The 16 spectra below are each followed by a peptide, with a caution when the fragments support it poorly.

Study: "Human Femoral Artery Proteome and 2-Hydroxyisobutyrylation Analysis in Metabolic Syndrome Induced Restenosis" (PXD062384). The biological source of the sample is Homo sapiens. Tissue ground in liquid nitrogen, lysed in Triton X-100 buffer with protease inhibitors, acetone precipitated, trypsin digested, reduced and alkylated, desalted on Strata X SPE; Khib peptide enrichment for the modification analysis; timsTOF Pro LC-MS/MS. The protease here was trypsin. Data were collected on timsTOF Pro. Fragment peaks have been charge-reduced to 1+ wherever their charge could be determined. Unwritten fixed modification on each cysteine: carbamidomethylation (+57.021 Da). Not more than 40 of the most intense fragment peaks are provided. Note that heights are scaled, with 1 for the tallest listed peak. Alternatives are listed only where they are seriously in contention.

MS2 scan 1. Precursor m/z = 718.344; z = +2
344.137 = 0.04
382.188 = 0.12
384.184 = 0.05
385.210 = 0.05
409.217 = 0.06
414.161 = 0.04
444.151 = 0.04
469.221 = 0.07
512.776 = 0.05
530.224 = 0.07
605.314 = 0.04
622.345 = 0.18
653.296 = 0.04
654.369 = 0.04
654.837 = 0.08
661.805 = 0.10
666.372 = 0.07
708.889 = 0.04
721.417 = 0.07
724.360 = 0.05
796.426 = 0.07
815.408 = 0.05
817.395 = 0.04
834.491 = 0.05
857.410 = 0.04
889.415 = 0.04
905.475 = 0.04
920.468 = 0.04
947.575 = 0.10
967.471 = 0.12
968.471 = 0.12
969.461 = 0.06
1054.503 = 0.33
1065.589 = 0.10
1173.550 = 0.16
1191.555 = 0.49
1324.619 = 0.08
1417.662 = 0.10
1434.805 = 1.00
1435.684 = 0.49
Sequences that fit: {"LMHSGDLCLSFR": "very likely, 90%"}
Chemical formula: C61H98N18O18S2; Bond coverage: 5 of 11; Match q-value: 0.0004; Protein's organism: Homo sapiens
Peak annotations: prec 1435.684; y10 1191.555; y9 1054.503; y10-H2O 1173.550; b3 382.188; y8 isotope 968.471; y8 967.471; y11++ 661.805; b4 469.221; y3 409.217; y11-NH3++ 653.296

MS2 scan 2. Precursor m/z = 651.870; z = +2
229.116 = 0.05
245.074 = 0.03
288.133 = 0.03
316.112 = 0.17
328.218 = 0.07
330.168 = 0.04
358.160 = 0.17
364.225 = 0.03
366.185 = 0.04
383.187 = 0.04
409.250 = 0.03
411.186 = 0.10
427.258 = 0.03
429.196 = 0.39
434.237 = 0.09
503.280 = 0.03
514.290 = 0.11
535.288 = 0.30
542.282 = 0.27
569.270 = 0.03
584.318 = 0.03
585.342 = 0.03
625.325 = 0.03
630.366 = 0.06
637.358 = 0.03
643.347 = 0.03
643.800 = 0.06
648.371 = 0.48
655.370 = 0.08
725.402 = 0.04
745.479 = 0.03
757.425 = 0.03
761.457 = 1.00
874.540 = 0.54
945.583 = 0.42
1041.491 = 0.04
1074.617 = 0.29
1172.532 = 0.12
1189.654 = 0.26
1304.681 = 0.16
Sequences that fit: {"IDEAILITWTK": "near certain, 99%"}
Chemical formula: C61H99N13O18; Bond coverage: 8 of 10; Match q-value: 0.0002; Protein's organism: Homo sapiens
Peak annotations: y6 761.457; y7 874.540; y5 648.371; y8 945.583; b4 429.196; y4 535.288; y9 1074.617; b5 542.282; y10 1189.654; b3 358.160; DEA internal 316.112; a5 514.290; b4-H2O 411.186; y3 434.237; b6 655.370; y5-H2O 630.366; b2 229.116; a3 330.168; EAIL internal 427.258; b6-H2O 637.358; TW internal 288.133; prec-NH3++ 643.347

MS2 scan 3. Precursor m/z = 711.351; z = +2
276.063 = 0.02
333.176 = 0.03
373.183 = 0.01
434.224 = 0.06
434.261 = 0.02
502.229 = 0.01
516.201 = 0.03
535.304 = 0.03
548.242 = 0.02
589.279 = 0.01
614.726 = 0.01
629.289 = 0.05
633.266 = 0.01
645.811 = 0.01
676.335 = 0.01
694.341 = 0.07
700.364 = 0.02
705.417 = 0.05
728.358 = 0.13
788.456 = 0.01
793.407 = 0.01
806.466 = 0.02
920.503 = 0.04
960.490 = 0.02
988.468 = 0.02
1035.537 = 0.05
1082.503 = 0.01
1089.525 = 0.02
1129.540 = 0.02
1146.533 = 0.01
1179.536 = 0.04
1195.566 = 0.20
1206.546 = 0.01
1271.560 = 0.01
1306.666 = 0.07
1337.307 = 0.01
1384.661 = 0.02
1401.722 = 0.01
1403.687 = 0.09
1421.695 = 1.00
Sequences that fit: {"DREDLVPYTGEK": "near certain, 99%"}
Chemical formula: C61H96N16O23; Bond coverage: 7 of 11; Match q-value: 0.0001; Protein's organism: Homo sapiens
Peak annotations: prec 1421.695; b6 728.358; y6 694.341; y11 1306.666; y4 434.224; b5 629.289; y3 333.176; b4 516.201; a6 700.364; b8 988.468; b9 1089.525; b10 1146.533; y7 793.407; a3 373.183; y6-H2O 676.335

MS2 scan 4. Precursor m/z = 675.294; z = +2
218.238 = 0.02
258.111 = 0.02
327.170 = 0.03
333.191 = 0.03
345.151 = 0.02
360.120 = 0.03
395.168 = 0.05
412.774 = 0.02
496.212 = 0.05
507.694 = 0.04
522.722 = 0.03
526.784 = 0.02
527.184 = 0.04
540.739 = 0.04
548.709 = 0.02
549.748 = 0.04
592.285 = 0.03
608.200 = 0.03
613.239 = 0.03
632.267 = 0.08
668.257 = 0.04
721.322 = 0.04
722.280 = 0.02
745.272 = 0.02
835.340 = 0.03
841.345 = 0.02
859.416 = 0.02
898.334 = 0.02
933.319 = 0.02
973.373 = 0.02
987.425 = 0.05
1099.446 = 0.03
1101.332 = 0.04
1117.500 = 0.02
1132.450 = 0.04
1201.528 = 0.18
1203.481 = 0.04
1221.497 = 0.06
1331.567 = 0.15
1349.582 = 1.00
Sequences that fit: {"FSQEHEEMNAK": "very likely, 90%"}
Chemical formula: C56H84N16O21S; Bond coverage: 5 of 10; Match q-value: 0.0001; Protein's organism: Homo sapiens
Peak annotations: prec 1349.582; y8 987.425; b10 1203.481; y6 721.322; b9 1132.450; y5 592.285

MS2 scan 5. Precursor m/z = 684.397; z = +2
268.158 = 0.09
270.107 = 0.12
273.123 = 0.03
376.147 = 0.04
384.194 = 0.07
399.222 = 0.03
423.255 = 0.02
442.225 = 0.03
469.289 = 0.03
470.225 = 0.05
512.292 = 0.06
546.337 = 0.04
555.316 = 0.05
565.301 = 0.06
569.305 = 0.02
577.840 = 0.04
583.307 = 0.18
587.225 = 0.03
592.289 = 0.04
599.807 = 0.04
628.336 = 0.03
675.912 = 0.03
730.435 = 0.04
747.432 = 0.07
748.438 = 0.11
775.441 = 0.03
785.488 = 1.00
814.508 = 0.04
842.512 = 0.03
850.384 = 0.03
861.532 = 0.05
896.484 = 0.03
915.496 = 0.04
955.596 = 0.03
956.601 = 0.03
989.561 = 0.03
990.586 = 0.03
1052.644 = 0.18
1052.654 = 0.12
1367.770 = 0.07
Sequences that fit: {"LSDPGIPITVLSR": "very likely, 90%"}
Chemical formula: C61H106N16O19; Bond coverage: 4 of 12; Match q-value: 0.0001; Protein's organism: Homo sapiens
Peak annotations: y7 785.488; y10 1052.644; b6 583.307; DPG internal 270.107; b6-H2O 565.301; b5 470.225; a6 555.316; y9-H2O++ 469.289; y9 isotope 956.601; b8-H2O 775.441; y9 955.596

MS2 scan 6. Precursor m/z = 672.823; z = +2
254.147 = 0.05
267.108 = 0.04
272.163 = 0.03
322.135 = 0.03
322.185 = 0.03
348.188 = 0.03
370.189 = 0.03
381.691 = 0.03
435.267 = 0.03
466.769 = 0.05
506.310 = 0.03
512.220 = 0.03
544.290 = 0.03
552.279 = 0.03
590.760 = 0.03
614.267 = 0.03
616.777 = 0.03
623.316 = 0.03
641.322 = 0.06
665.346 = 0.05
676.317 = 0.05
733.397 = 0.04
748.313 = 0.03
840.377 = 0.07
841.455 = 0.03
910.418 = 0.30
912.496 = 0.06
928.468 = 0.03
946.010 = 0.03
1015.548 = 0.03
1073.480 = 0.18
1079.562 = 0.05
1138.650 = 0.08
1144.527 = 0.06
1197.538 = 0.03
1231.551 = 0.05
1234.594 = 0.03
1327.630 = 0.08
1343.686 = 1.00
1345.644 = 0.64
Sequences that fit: {"LSAYAYDIEDGK": "very likely, 90%"}
Chemical formula: C60H89N13O22; Bond coverage: 5 of 11; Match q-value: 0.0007; Protein's organism: Homo sapiens
Peak annotations: y8 910.418; y9 1073.480; y10 1144.527; y11 1231.551; y6 676.317; b3 272.163

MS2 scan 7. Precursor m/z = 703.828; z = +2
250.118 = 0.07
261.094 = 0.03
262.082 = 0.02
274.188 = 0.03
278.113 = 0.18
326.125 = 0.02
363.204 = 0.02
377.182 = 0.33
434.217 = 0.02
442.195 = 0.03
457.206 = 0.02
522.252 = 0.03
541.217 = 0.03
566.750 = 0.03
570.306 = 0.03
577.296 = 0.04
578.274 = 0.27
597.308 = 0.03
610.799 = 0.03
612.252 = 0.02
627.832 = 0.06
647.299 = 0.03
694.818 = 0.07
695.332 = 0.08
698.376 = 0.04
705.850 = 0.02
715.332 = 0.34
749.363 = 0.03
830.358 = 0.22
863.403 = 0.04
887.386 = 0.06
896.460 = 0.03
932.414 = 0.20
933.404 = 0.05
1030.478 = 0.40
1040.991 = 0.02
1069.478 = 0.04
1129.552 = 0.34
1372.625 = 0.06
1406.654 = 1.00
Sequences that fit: {"NYVVTDHGSCVR": "near certain, 99%"}
Chemical formula: C58H91N19O20S; Bond coverage: 7 of 11; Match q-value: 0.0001; Protein's organism: Homo sapiens
Peak annotations: prec 1406.654; y9 1030.478; y6 715.332; y10 1129.552; b3 377.182; y5 578.274; y7 830.358; b2 278.113; a2 250.118; prec-H2O++ 694.818; b5 577.296; y2 274.188; y3 434.217; y8-H2O++ 457.206

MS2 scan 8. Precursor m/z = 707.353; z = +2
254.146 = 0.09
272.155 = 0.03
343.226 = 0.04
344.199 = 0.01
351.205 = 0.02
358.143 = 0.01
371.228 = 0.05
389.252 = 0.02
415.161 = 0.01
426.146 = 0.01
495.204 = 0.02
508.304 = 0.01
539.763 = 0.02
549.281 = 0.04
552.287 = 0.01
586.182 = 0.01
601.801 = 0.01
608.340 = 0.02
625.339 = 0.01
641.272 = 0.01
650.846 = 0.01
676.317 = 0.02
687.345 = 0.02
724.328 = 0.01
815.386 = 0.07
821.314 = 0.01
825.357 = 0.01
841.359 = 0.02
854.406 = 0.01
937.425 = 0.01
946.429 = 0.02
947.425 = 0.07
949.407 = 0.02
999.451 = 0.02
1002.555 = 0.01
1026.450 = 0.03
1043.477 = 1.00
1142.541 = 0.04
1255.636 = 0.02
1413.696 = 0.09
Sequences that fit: {"ASLVPMEHCITR": "near certain, 99%"}
Chemical formula: C59H100N18O18S2; Bond coverage: 7 of 11; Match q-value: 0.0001; Protein's organism: Homo sapiens
Peak annotations: y8 1043.477; prec 1413.696; b3-H2O 254.146; y6 815.386; b4 371.228; y4 549.281; y9 1142.541; y8-NH3 1026.450; b3 272.155; y7 946.429; y10 1255.636; y3 389.252; PMEH internal 495.204; PME internal 358.143

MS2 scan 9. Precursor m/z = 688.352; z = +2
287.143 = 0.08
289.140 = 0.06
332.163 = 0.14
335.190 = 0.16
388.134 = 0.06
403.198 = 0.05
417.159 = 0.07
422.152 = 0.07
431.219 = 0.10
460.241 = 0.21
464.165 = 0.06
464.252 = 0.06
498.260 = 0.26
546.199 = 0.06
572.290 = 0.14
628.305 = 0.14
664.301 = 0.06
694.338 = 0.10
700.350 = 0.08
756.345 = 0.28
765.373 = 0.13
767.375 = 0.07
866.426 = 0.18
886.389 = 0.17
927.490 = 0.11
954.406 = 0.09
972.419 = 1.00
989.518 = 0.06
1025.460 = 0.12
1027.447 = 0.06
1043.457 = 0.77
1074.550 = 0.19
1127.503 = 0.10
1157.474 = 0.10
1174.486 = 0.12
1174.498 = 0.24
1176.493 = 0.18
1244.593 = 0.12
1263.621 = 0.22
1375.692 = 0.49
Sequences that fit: {"LGMFNIQHCKK": "very likely, 90%"}
Chemical formula: C60H98N18O15S2; Bond coverage: 4 of 10; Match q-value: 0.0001; Protein's organism: Homo sapiens
Peak annotations: prec 1375.692; y8 1074.550; y4 572.290; y7 927.490; b4-H2O 431.219; y5 700.350; y7++ 464.252

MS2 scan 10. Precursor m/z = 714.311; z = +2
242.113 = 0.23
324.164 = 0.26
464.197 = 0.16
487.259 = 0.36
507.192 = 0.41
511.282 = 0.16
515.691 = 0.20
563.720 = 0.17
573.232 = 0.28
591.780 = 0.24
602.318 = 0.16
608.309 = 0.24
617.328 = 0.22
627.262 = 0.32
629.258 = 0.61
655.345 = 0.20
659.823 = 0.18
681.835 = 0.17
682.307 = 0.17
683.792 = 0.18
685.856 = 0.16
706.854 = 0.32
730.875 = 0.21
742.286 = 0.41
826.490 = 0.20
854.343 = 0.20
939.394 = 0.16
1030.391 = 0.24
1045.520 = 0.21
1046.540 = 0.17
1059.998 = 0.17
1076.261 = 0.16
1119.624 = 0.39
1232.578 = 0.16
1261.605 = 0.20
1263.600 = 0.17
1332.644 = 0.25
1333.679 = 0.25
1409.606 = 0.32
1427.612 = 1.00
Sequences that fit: {"AVGGICQDYDSDK": "very likely, 90%"}
Chemical formula: C58H90N16O24S; Bond coverage: 5 of 12; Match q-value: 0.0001; Protein's organism: Homo sapiens
Peak annotations: prec 1427.612; y11++ 629.258; y6 742.286; y5 627.262; y8 1030.391; y8++ 515.691; y9-NH3++ 563.720; y4 464.197

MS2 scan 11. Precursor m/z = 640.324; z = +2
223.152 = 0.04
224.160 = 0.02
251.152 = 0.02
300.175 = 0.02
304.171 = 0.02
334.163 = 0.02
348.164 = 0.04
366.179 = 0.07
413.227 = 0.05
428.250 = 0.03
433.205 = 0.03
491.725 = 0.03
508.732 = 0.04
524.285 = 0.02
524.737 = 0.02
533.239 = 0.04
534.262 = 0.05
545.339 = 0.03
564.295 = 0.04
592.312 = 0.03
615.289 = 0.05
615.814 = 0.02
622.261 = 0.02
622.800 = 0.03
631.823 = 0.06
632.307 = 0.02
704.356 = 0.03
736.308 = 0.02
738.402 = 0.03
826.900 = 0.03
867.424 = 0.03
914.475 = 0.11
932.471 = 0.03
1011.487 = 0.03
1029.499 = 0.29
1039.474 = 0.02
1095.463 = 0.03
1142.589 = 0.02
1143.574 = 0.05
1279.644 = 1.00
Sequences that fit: {"HLDSVLSDHTR": "near certain, 99%"}
Chemical formula: C53H86N18O19; Bond coverage: 5 of 10; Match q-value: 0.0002; Protein's organism: Homo sapiens
Peak annotations: prec 1279.644; y9 1029.499; y8 914.475; b3 366.179; y5 615.289; b5-H2O 534.262; y3 413.227; a2 223.152; b3-H2O 348.164; y9-H2O 1011.487; b8 867.424; b2 251.152; y10 1142.589

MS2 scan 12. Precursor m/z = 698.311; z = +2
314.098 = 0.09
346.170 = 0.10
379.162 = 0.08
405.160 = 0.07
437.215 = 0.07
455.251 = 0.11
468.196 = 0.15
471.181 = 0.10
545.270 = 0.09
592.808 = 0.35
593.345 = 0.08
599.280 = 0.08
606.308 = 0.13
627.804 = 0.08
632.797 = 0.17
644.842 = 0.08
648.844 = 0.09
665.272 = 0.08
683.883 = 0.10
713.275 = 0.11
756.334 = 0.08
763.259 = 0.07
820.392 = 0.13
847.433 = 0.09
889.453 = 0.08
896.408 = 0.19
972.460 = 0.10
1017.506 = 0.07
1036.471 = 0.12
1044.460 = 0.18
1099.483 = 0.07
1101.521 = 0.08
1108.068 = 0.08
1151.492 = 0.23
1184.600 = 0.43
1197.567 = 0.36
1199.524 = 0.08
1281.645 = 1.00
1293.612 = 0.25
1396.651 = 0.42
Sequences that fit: {"MLDTDGNEMIEK": "very likely, 90%"}
Chemical formula: C56H94N14O23S2; Bond coverage: 4 of 11; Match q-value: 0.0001; Protein's organism: Homo sapiens
Peak annotations: y10 1151.492; y11++ 632.797; y7 820.392; y9 1036.471

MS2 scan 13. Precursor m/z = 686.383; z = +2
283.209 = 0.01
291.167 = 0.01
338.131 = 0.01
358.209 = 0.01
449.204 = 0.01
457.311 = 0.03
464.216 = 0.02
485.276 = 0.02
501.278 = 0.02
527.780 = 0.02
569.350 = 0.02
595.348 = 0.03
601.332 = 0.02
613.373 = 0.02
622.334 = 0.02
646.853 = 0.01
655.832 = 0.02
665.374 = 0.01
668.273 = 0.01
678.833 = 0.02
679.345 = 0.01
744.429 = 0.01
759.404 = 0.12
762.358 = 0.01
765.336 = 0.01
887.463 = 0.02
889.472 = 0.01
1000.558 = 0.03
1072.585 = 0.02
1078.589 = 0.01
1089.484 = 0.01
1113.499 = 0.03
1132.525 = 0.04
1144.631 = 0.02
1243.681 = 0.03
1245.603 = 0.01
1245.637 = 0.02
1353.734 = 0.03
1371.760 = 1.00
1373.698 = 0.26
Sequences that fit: {"KTAALQSATPVER": "near certain, 99%"}
Chemical formula: C58H102N18O20; Bond coverage: 6 of 12; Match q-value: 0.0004; Protein's organism: Homo sapiens
Peak annotations: prec 1371.760; y7 759.404; y12 1243.681; y9 1000.558; b6-H2O 595.348; y8 887.463; b6 613.373; y5 601.332; y12++ 622.334; b10++ 485.276; y10-NH3++ 527.780

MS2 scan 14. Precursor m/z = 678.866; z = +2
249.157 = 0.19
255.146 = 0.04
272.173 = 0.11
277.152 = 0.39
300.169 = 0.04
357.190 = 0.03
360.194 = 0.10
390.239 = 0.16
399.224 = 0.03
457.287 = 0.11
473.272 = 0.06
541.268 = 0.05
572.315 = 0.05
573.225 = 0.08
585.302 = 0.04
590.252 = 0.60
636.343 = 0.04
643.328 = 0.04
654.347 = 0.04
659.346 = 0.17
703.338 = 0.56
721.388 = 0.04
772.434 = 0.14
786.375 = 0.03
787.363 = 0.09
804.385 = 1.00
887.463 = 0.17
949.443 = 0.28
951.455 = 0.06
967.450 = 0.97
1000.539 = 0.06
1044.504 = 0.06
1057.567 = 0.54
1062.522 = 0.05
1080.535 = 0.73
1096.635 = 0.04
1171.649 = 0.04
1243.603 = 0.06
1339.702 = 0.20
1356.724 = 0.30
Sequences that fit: {"NKVQDLENQLR": "likely, 75%", "AERLDVLEQQR": "long shot, 10%"}
Peak annotations (top candidate): prec 1356.724; y5 659.346; y7 887.463; y6 772.434; b5 585.302

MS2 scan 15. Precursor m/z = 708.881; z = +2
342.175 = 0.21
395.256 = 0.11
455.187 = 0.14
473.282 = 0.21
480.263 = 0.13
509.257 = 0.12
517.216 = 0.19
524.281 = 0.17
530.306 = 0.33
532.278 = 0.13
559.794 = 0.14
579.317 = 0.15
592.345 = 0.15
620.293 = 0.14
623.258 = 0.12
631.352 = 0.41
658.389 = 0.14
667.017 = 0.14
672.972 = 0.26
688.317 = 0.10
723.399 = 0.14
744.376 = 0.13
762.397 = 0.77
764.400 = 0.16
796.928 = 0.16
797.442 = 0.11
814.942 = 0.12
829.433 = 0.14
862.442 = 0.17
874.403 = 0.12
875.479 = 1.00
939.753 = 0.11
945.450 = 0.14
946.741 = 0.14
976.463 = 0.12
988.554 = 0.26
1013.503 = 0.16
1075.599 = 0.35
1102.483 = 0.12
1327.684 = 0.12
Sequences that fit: {"GNVASLIMTGLQGR": "near certain, 99%"}
Chemical formula: C59H105N19O19S; Bond coverage: 7 of 13; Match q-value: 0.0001; Protein's organism: Homo sapiens
Peak annotations: y8 875.479; y7 762.397; y6 631.352; y10 1075.599; y5 530.306; y9 988.554; b4 342.175; y4 473.282; b6-H2O 524.281; y7-H2O 744.376

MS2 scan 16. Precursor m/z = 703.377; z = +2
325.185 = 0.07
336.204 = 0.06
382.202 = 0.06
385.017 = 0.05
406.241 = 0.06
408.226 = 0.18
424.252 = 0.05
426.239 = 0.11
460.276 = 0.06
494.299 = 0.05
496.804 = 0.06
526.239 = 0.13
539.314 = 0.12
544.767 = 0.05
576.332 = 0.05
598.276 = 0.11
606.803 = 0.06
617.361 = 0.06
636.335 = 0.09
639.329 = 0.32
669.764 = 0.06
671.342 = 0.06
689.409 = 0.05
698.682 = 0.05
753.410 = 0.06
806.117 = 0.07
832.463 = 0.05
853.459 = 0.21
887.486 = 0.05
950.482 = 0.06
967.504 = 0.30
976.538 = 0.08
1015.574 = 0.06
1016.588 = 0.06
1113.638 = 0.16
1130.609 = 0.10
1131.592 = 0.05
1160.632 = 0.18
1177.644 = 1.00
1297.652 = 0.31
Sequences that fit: {"EVPLNTIIFM[Oxidation]GR": "very likely, 90%"}
Chemical formula: C63H104N16O18S; Bond coverage: 5 of 11; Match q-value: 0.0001; Protein's organism: Homo sapiens
Peak annotations: y10 1177.644; y5 639.329; y8 967.504; y7 853.459; y10-CH4SO 1113.638; y4 526.239; b6-H2O 636.335; PLN internal 325.185; y8-NH3 950.482; y9-CH4SO 1016.588; VPLN internal 424.252